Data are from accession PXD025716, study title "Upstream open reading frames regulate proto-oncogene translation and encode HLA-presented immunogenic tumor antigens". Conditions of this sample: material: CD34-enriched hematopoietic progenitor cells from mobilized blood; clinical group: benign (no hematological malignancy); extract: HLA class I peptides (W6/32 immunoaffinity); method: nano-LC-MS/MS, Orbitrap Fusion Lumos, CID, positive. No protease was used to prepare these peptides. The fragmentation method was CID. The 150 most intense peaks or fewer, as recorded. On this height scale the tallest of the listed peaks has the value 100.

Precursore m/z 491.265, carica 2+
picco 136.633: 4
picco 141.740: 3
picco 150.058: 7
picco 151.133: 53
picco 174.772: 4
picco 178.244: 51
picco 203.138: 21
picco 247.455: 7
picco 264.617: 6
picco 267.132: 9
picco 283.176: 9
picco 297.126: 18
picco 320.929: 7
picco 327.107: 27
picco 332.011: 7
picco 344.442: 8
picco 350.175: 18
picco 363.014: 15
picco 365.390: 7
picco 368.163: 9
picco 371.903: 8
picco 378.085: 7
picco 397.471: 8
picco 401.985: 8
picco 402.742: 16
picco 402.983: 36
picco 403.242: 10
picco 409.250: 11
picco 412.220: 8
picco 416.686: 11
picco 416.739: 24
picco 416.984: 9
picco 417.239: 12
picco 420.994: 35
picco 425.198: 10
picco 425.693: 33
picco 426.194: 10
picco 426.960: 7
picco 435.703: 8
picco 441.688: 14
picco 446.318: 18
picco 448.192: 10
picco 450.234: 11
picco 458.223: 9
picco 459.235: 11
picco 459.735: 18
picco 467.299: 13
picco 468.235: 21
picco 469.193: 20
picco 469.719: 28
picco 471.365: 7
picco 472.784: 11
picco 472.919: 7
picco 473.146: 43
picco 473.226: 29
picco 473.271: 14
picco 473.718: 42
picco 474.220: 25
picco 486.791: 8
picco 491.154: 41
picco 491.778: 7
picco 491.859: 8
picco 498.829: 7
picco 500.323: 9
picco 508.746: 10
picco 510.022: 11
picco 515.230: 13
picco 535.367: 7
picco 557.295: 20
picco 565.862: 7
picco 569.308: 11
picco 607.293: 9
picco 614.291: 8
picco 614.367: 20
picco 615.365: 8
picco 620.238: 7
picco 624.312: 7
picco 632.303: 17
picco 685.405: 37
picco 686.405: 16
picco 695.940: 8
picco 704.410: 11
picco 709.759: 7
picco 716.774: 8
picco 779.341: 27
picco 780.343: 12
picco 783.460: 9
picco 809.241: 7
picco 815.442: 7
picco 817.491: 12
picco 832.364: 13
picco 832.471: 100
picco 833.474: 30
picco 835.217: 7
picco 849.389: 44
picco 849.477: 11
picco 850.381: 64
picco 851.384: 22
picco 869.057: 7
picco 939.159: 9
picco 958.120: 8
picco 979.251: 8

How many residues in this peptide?
A total of 9 residues.

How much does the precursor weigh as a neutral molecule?
Applying (m/z − 1.00728) × 2 yields 980.515 Da.

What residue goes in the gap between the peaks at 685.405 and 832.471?
For a gap of 147.066, the match is phenylalanine (F), with residue mass 147.068.

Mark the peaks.
- y1 +M, 150.058
- y2 +F, 297.126
- y3 +A, 368.163
- y4 +F, 515.230
- b3 +GPK, 283.176
- b5 +AL, 467.299
- b6 +F, 614.367
- b7 +A, 685.405
- b8 +F, 832.471
- b8(2+), 416.739
- b8-NH3, 815.442
- b8(2+) iso1, 417.239
- b6 iso1, 615.365
- b7 iso1, 686.405
- b8 iso1, 833.474

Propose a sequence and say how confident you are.
GPKALFAFM
Est. probability: 99%

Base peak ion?
At m/z 832.471 the ion is b8, which denotes the first 8 residues (GPKALFAF), charge 1+.

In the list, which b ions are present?
b3, b5, b6, b7 and b8.